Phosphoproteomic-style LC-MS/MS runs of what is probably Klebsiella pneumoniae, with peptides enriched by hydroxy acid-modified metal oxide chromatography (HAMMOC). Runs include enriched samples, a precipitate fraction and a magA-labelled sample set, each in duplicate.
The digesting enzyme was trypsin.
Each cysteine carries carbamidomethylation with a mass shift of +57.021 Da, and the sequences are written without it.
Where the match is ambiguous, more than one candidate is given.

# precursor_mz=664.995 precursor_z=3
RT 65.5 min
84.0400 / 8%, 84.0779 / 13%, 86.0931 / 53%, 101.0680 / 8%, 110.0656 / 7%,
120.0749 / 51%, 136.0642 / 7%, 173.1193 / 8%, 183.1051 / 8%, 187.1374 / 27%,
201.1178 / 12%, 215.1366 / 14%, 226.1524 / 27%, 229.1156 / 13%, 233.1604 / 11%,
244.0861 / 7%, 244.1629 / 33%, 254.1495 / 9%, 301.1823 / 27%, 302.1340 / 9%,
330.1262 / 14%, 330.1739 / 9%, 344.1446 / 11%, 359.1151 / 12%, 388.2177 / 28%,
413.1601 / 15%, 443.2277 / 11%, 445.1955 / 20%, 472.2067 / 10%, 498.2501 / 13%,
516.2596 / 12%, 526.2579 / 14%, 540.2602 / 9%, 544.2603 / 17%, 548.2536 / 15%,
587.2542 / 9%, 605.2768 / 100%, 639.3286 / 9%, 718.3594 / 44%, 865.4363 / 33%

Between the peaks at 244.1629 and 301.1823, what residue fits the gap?
Taking the difference yields 57.0194, in agreement with glycine (G), residue mass 57.0215.

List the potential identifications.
{"TLDDVIDGADIFLGCSGPK": "99%"}

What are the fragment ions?
244.1629  y(2)
301.1823  y(3)
388.2177  y(4)
548.2536  y(5)
605.2768  y(6)
718.3594  y(7)
865.4363  y(8)
215.1366  b(2)
330.1739  b(3)
445.1955  b(4)
544.2603  b(5)
226.1524  y(2)-H2O
587.2542  y(6)-H2O
526.2579  b(5)-H2O
639.3286  b(6)-H2O
187.1374  a(2)
229.1156  LD internal
330.1262  DDV internal
344.1446  LDD internal

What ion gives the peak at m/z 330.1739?
The ion observed at m/z 330.1739 is b(3). It represents the first 3 residues (TLD), charge 1+.